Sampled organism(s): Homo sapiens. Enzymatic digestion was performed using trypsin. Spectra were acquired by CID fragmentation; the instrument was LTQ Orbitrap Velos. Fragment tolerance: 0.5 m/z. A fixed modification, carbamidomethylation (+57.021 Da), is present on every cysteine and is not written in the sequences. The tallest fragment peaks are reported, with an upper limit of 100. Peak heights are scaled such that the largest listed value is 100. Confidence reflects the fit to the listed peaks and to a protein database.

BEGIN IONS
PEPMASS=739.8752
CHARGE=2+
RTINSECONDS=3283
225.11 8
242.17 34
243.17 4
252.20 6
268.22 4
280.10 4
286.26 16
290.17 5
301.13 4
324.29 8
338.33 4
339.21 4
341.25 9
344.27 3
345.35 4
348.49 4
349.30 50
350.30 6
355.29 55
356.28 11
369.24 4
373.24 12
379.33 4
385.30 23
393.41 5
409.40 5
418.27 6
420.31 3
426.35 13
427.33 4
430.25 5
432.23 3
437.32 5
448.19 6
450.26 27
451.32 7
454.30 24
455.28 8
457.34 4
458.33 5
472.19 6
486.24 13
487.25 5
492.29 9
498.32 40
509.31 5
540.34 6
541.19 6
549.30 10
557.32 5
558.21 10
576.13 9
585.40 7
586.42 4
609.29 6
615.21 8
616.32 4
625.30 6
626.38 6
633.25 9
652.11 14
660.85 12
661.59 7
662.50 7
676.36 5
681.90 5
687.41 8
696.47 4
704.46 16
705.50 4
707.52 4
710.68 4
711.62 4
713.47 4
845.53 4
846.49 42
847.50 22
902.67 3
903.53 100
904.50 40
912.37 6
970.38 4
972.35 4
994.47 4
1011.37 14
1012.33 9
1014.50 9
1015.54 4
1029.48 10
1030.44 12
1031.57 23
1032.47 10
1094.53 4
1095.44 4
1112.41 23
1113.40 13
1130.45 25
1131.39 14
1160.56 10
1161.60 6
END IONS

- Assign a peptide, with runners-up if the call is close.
  GTCEQGPSIVTPPK(+8.01) (confident)

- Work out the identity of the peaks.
  903.53,y9
349.30,y3
846.49,y8
904.50,y9 isotope
450.26,y4
1130.45,b11
1031.57,y10
1112.41,b11-H2O
847.50,y8 isotope
1131.39,b11 isotope
1011.37,b10-H2O
1113.40,b11-H2O isotope
660.85,y12 2+
1160.56,y11
558.21,b5-H2O
1032.47,y10 isotope
549.30,y5
1029.48,b10
576.13,b5
633.25,b6
1012.33,b10-H2O isotope
615.21,b6-H2O
451.32,y4 isotope
912.37,b9-H2O
350.30,y3 isotope
448.19,b4
1161.60,y11 isotope
252.20,y2
301.13,b3-H2O
432.23,y4-H2O

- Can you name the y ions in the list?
  y2, y3, y4, y5, y8, y9, y10, y11 and y12.

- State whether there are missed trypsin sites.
  None were missed.

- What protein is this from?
  Insulin-like growth factor-binding protein 7 (IGFBP7, Q16270), residues 154 to 167.

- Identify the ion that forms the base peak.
  Ion y9 is the peak at m/z 903.53: the last 9 residues (GPSIVTPPK), charge 1+.